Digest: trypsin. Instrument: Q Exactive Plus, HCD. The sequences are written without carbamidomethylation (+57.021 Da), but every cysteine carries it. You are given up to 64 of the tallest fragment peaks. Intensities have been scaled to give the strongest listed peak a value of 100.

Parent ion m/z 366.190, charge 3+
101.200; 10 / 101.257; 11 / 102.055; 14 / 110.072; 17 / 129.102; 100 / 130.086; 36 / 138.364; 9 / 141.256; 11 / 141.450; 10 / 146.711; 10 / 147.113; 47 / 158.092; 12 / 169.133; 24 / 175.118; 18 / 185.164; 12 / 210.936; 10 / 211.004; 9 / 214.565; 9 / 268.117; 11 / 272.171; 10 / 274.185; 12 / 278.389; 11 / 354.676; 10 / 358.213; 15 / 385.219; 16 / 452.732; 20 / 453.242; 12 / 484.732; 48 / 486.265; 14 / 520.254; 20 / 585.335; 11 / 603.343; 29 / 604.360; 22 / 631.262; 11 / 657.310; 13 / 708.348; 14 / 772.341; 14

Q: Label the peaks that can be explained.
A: 175.118 [y1] | 272.171 [y2] | 520.254 [y4] | 657.310 [y5] | 772.341 [y6] | 484.732 [y8²⁺] | 158.092 [y1-NH3] | 452.732 [y8-CH4SO²⁺] | 110.072 [Imm-H]

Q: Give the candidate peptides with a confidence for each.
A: KPVDHTM[+15.9949]PR (prob. 0.99)

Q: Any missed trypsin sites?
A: There are none.